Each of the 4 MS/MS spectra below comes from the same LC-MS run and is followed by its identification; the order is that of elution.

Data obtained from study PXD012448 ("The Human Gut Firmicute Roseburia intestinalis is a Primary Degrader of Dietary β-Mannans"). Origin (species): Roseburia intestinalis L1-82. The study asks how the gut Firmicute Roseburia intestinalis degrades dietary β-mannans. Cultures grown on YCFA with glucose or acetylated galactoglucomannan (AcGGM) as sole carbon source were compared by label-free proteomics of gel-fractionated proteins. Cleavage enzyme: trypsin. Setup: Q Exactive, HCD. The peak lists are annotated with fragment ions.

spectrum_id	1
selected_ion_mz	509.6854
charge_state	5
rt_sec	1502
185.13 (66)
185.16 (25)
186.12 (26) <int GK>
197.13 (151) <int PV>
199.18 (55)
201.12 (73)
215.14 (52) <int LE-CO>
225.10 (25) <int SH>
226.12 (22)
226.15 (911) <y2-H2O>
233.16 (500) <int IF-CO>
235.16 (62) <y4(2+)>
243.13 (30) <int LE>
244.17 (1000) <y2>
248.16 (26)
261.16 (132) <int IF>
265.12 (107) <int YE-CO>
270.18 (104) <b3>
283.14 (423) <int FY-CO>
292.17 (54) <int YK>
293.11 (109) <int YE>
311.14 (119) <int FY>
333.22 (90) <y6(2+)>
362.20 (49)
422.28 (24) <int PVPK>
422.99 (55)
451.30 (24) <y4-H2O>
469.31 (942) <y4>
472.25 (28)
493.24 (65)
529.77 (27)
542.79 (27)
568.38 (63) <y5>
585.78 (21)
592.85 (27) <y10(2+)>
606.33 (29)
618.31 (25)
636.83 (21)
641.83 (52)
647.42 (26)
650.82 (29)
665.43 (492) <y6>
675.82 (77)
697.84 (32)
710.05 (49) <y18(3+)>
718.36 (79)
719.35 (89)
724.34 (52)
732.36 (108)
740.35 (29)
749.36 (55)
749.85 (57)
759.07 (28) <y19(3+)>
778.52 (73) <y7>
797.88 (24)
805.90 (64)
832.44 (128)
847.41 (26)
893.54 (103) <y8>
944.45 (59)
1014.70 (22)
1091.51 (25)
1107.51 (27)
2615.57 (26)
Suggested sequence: GVIFYESHGKLEYKDIPVPKPK (highly likely, 90%)
Molecular formula: C121H186N28O32
Observed mass: 2543.391 Da
Order taken from the database: G1-I3, Y5-E12, Y13-K14, P19-K20, P21-K22

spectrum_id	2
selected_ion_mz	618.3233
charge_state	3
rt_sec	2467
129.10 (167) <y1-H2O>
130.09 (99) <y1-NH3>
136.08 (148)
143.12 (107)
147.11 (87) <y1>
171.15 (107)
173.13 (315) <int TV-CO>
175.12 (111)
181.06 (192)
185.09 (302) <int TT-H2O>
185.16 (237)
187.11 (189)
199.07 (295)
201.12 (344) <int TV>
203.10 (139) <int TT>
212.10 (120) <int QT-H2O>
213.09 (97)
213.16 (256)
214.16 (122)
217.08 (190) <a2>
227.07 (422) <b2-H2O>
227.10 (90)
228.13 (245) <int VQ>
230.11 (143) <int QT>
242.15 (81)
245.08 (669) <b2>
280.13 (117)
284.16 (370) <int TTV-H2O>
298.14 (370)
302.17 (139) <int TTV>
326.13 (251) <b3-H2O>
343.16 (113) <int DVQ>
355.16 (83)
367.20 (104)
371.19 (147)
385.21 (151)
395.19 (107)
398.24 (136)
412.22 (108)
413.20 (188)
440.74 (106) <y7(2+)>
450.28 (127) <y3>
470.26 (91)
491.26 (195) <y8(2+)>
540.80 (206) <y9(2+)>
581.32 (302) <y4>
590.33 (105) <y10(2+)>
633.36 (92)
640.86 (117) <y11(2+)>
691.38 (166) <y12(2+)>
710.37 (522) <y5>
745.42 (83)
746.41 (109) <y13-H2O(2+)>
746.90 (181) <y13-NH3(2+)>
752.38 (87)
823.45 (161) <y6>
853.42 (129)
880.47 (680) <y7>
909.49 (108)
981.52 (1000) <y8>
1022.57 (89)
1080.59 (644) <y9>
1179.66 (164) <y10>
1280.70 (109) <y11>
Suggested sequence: EDVQTTVVTGIEMFRK (almost certain, 99%)
Molecular formula: C80H133N21O27S
Observed mass: 1851.948 Da
Order taken from the database: E1-D2, V3-Q4, F14-R15

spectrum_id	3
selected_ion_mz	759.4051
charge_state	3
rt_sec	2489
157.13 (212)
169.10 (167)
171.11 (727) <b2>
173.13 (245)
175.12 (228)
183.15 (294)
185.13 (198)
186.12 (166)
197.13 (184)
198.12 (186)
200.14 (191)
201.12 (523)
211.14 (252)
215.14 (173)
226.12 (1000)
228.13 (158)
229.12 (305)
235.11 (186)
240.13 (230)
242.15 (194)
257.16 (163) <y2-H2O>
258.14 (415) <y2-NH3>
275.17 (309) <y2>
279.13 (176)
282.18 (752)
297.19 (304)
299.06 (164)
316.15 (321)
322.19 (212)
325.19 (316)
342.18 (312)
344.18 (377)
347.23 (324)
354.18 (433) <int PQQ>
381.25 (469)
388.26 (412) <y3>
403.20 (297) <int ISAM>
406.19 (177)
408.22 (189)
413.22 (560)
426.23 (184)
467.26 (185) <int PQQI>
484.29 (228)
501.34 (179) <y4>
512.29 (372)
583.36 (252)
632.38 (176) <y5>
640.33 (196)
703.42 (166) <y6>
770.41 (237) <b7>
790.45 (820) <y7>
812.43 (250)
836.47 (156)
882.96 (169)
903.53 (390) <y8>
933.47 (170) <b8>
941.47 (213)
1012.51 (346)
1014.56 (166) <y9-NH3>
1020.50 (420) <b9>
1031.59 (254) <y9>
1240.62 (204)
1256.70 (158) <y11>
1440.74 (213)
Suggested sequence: VAIDDKQYSPQQISAMILQK (almost certain, 99%)
Molecular formula: C100H166N26O32S
Observed mass: 2275.193 Da
Order taken from the database: V1-A2, I3-Q7, P10-Q11, Q19-K20

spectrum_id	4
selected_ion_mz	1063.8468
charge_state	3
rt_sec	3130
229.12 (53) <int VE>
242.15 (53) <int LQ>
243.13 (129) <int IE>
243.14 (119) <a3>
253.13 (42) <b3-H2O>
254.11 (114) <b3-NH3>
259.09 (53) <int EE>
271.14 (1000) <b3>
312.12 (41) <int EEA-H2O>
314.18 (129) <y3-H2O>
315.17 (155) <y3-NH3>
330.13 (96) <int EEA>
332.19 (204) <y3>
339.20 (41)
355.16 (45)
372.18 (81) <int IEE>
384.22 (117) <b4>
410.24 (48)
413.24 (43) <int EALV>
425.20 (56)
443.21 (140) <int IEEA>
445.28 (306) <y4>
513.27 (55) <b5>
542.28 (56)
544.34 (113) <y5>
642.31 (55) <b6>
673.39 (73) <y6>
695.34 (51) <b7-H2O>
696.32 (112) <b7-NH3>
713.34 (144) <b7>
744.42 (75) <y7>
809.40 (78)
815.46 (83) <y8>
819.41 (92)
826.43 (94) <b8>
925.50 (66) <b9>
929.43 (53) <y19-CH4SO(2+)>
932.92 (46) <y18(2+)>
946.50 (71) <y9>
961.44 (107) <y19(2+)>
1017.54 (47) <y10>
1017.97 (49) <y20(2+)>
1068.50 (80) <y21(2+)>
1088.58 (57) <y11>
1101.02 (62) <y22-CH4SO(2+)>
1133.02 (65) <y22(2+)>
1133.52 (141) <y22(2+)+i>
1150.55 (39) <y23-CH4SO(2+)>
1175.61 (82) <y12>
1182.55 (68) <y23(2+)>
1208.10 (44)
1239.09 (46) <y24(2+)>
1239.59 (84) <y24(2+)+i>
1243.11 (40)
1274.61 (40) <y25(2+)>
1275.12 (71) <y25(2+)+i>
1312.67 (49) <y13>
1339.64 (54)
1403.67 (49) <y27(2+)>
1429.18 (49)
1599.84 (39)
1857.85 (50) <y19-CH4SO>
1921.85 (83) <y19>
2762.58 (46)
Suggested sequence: NGVIEEALVETIGC(cam)SGM(ox)THSAAMAAEVLQGK (almost certain, 99%)
Molecular formula: C132H221N37O48S3
Observed mass: 3188.519 Da
Order taken from the database: N1-V3, C14-T18, Q29-K31